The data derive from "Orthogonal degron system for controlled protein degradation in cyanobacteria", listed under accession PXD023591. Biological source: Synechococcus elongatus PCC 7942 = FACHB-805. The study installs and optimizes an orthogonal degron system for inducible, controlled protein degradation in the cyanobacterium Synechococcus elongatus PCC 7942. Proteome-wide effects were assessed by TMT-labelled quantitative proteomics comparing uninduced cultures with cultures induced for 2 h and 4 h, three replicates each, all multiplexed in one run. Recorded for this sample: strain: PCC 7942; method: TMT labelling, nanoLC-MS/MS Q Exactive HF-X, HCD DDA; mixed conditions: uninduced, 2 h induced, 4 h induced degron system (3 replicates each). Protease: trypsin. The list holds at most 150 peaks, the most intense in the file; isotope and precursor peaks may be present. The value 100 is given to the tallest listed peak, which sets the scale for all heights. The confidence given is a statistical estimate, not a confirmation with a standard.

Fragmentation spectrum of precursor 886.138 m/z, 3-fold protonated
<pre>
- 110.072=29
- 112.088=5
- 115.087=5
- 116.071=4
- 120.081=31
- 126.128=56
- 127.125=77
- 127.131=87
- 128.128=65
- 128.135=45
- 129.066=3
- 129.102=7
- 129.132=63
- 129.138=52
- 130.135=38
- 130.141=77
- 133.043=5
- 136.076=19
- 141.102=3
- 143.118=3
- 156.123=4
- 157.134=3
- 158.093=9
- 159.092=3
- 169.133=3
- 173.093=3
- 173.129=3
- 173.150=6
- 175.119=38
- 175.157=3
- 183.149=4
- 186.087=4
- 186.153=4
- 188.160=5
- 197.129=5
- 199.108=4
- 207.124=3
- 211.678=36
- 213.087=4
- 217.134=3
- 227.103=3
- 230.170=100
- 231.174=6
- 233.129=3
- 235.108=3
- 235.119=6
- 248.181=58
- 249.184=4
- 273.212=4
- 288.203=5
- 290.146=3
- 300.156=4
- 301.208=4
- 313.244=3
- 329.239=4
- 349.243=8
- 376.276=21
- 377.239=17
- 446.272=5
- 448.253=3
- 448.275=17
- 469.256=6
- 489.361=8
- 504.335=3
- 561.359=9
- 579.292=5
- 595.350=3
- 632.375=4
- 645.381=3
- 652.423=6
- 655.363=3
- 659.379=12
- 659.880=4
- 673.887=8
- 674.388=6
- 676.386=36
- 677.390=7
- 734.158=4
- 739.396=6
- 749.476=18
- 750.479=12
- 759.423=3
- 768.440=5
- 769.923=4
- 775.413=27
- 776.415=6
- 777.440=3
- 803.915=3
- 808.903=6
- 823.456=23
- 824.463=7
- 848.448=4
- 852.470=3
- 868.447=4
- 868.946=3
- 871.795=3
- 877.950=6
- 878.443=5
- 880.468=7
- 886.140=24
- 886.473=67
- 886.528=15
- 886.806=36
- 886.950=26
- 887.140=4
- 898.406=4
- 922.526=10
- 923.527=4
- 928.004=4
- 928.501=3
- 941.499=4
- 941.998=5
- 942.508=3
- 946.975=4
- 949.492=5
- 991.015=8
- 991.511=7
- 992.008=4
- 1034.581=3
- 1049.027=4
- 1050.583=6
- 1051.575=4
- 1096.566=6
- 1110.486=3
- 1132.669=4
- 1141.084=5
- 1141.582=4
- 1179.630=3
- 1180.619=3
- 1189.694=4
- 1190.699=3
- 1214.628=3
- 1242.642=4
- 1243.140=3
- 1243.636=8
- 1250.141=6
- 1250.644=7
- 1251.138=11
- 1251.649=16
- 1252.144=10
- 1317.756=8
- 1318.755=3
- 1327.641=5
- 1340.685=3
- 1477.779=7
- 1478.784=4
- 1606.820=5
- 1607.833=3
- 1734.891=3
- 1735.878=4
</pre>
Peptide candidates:
1) [TMT6plex]-FALDFVQEC[Carbamidomethyl]GAGK[TMT6plex]PVMTATR - 0.99
Modified residues: a TMT 6/10/11-plex tag on the N-terminus, carbamidomethylation on C9 and a TMT 6/10/11-plex tag on K13
Molecular formula: C112[13C]8H192N28[15N]2O33S2
Ions assigned: 112.088 (immonium R-NH3), 120.081 (immonium F), 126.128 (reporter ion), 127.125 (reporter ion), 127.131 (reporter ion), 128.128 (reporter ion), 128.135 (reporter ion), 129.132 (reporter ion), 129.138 (reporter ion), 130.135 (reporter ion), 130.141 (reporter ion), 133.043 (immonium C(cam)), 158.093 (y1-NH3), 175.119 (y1), 186.087 (GAG internal), 230.170 (cleaved tag), 231.174 (cleaved tag 13C), 290.146 (y5^2+), 300.156 (ALD internal), 349.243 (a1), 377.239 (b1), 448.253 (y4), 448.275 (b2), 561.359 (b3), 579.292 (y5), 595.350 (y9^2+), 659.379 (y11^2+), 659.880 (y11^2+ 13C), 676.386 (b4), 677.390 (b4 13C), 739.396 (y12^2+), 775.413 (y7), 776.415 (y7 13C), 803.915 (y13^2+), 823.456 (b5), 824.463 (b5 13C), 880.468 (p-NH3^3+), 886.140 (p^3+), 886.473 (p^3+ 13C), 886.806 (p^3+ 13C2), 887.140 (p^3+ 13C3), 922.526 (b6), 923.527 (b6 13C), 941.499 (b13^2+), 941.998 (b13^2+ 13C), 942.508 (b13^2+ 13C2), 991.015 (y16^2+), 991.511 (y16^2+ 13C), 992.008 (y16^2+ 13C2), 1050.583 (b7), 1096.566 (b16-NH3^2+), 1132.669 (y8), 1179.630 (b8), 1189.694 (y9), 1190.699 (y9 13C), 1317.756 (y11), 1318.755 (y11 13C), 1477.779 (y12), 1478.784 (y12 13C), 1606.820 (y13), 1607.833 (y13 13C), 1734.891 (y14)